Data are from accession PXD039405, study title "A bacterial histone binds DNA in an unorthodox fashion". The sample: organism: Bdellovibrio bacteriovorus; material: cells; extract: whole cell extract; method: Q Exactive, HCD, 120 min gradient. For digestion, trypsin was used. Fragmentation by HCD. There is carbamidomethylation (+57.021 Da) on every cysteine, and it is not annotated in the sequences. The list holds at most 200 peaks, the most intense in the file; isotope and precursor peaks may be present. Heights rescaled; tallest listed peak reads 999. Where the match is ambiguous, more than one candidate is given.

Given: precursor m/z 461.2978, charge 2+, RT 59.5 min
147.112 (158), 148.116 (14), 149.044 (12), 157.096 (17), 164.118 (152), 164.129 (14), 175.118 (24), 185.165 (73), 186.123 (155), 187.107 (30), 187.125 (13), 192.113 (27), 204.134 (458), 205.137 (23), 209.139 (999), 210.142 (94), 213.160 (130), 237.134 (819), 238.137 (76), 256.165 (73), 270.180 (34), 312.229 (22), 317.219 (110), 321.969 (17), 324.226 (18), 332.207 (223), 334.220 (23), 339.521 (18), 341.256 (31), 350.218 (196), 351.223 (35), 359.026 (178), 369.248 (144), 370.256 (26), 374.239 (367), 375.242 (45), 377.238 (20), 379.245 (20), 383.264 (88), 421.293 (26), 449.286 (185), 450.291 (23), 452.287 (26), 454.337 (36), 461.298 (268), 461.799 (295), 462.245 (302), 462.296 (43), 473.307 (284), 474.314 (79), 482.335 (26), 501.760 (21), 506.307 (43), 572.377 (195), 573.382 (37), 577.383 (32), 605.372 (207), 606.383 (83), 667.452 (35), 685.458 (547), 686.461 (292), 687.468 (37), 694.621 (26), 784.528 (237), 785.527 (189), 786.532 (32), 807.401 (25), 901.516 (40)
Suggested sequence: HVIVVGLGK
Conf.: almost certain, 99%
PTMs: none; Chemical formula: C43H76N12O10; Mass error: +0.3 ppm; Intensity explained: 84%; Bonds covered: 8 of 8; Organism: Bdellovibrio bacteriovorus; Neutral mass: 920.581 Da
Ion assignments:
* 147.112 = y1 +K
* 204.134 = y2 +G
* 317.219 = y3 +L
* 374.239 = y4 +G
* 473.307 = y5 +V
* 572.377 = y6 +V
* 685.458 = y7 +I
* 784.528 = y8 +V
* 237.134 = b2 +HV
* 350.218 = b3 +I
* 449.286 = b4 +V
* 605.372 = b6 +VG
* 186.123 = y2-H2O
* 187.107 = y2-NH3
* 332.207 = b3-H2O
* 209.139 = a2
* 421.293 = a4
* 577.383 = a6
* 452.287 = prec-H2O²⁺
* 461.298 = prec²⁺
* 157.096 = VG internal
* 185.165 = VI-CO internal
* 213.160 = VI internal
* 256.165 = VVG internal
* 270.180 = VGL internal
* 312.229 = VIV internal
* 369.248 = IVVG internal
* 148.116 = y1 isotope
* 187.125 = y2-H2O isotope
* 205.137 = y2 isotope
* 210.142 = a2 isotope
* 238.137 = b2 isotope
* 351.223 = b3 isotope
* 375.242 = y4 isotope
* 450.291 = b4 isotope
* 461.799 = prec²⁺ isotope
* 474.314 = y5 isotope
* 573.382 = y6 isotope
* 686.461 = y7 isotope
* 687.468 = y7 2nd isotope
* 785.527 = y8 isotope
* 786.532 = y8 2nd isotope